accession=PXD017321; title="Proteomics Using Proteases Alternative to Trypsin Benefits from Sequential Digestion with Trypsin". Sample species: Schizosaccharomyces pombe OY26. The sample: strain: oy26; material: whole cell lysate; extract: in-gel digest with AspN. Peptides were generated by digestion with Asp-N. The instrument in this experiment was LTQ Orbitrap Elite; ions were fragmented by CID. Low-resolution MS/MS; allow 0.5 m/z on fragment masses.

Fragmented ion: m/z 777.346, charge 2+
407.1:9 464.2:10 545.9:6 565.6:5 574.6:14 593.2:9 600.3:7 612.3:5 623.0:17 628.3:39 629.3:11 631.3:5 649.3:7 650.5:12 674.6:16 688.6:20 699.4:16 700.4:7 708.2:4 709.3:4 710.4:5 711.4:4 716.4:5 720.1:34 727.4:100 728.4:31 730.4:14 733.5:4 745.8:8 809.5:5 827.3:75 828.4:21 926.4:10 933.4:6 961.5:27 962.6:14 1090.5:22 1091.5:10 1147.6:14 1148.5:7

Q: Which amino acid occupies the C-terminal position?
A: That is cysteine (C).

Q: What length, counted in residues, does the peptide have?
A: 13 residues.

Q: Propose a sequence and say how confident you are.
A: DRVQEVPHEGPMC(+57.02), very high, 99%

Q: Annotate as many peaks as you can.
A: 407.1 (y3+), 464.2 (y4+), 545.9 (b9++), 593.2 (y5+), 600.3 (a5+), 623.0 (b11++), 628.3 (b5+), 629.3 (b5+ 13C), 688.6 (b12++), 699.4 (a6+), 710.4 (b6-NH3+), 720.1 (y12++), 727.4 (b6+), 728.4 (b6+ 13C), 730.4 (y6+), 809.5 (y7-H2O+), 827.3 (y7+), 828.4 (y7+ 13C), 926.4 (y8+), 961.5 (b8+), 962.6 (b8+ 13C), 1090.5 (b9+), 1091.5 (b9+ 13C), 1147.6 (b10+), 1148.5 (b10+ 13C)

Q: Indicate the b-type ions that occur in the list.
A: b5, b6, b8, b9, b10, b11 and b12.

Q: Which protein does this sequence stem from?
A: Major serine/threonine-protein phosphatase PP2A-2 catalytic subunit (ppa2, P23636), residues 197 to 209.